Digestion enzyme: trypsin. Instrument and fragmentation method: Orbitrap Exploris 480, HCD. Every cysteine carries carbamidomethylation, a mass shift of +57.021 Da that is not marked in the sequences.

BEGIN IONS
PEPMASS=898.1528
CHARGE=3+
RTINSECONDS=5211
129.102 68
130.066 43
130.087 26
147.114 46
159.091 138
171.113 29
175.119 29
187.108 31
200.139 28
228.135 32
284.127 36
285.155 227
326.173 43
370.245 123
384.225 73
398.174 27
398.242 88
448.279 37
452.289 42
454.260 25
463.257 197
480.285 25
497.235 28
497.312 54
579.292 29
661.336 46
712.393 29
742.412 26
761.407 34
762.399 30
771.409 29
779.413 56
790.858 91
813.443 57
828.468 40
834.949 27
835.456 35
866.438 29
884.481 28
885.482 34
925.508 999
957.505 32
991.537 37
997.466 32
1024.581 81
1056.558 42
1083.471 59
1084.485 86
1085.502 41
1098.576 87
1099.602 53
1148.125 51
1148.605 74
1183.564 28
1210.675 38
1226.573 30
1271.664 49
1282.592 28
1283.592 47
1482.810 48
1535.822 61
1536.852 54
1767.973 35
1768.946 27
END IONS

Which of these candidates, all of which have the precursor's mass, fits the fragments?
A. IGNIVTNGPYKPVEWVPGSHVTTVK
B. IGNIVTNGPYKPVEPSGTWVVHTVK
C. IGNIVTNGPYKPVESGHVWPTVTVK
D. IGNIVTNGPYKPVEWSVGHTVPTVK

A

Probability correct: 0.99
Peaks accounted for:
129.102,y1-H2O
130.087,y1-NH3
147.114,y1
159.091,Imm-W
171.113,b2
200.139,internal NI-CO
228.135,internal NI
285.155,b3
326.173,internal PVE
370.245,a4
384.225,internal GNIV
398.242,b4
448.279,y4
454.260,y9-H2O 2+
463.257,y9 2+
480.285,b5-NH3
497.312,b5
579.292,internal PGSHVT
661.336,y12-H2O 2+
712.393,b7
828.468,y8
834.949,b15 2+
835.456,b15 2+ isotope
884.481,b16 2+
925.508,y9
1024.581,y10
1098.576,y20 2+
1148.125,y21 2+
1210.675,y11
1482.810,b14
1535.822,y14
1767.973,b16